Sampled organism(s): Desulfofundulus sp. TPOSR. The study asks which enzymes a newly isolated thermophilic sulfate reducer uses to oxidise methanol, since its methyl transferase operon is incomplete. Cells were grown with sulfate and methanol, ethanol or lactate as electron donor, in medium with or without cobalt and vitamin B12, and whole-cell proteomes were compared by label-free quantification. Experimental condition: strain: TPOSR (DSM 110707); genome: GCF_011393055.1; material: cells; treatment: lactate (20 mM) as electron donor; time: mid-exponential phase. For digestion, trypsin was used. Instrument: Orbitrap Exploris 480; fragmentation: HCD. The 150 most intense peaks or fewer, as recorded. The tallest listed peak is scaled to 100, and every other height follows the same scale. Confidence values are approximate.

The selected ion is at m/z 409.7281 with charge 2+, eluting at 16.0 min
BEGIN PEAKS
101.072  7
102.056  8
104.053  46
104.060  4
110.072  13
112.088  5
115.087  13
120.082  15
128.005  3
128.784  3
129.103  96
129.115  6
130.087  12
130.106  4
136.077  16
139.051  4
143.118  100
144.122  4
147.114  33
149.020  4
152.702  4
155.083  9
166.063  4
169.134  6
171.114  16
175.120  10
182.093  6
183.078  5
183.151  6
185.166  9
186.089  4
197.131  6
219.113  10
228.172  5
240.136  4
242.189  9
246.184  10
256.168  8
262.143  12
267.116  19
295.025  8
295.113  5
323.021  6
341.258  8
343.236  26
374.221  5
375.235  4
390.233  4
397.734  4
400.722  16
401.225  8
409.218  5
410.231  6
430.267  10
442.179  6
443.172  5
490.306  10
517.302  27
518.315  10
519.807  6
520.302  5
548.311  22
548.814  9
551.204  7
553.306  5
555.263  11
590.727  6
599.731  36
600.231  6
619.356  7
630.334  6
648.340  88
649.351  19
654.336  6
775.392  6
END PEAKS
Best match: GIMSSPVK - confident, 99%
PTMs: none
Elemental formula: C35H63N9O11S
Calculated monoisotopic mass: 817.4368 Da
Precursor error: +5.9 ppm
Specificity: one end was not made by the enzyme
Peak annotations: {"147.11": "y1", "246.18": "y2", "343.24": "y3", "430.27": "y4", "517.30": "y5", "648.34": "y6", "171.11": "b2", "129.10": "y1-18", "130.09": "y1-17", "228.17": "y2-18", "630.33": "y6-18", "555.26": "b6-18", "654.34": "b7-18", "143.12": "a2", "400.72": "precursor-18(2+)", "169.13": "int. PV-28", "197.13": "int. PV", "104.05": "Imm-M", "130.11": "y1-18 13C", "144.12": "a2 13C", "401.23": "precursor-18(2+) 13C"}